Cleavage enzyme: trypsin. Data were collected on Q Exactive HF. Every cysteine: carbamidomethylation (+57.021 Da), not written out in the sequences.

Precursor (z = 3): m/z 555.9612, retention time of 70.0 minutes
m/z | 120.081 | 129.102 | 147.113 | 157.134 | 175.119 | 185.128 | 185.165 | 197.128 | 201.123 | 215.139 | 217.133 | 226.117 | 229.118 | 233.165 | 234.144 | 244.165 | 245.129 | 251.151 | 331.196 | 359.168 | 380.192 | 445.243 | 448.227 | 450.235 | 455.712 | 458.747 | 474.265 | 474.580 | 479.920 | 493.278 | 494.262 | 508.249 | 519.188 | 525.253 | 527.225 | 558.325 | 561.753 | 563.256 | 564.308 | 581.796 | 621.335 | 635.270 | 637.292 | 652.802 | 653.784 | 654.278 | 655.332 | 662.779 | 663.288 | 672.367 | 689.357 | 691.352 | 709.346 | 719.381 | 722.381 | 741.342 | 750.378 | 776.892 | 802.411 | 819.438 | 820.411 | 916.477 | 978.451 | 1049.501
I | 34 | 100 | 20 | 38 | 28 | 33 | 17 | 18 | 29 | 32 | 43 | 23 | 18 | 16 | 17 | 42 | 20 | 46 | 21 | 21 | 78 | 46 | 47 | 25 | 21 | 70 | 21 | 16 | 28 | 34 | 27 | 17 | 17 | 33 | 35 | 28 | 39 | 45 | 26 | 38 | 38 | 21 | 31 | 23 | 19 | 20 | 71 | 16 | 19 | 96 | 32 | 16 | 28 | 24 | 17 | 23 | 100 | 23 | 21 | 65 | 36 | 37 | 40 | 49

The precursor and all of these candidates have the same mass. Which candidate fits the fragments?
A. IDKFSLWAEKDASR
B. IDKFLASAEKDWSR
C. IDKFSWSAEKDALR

Answer: B (IDKFLASAEKDWSR). Counting the matched b and y ions gives 6 for A, 12 for B and 8 for C.

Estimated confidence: good
Annotation: Imm-F = 120.081, y1+ = 175.119, a2+ = 201.123, b2+ = 229.118, y3+ = 448.227, y12+++ = 479.920, y9++ = 525.253, y4+ = 563.256, y10++ = 581.796, y11++ = 655.332, y5+ = 691.352, y12++ = 719.381, y13++ = 776.892, y8+ = 978.451, y9+ = 1049.501
Another precursor seems to contribute: IHEIAGEPFNINSPK, charge 3, m/z 555.96; its peaks: y1+ = 147.113, y2+ = 244.165, b2+ = 251.151, y3+ = 331.196, b3+ = 380.192, y4+ = 445.243, b4+ = 493.278, y5+ = 558.325, b6+ = 621.335, y6+ = 672.367, b7+ = 750.378, y7+ = 819.438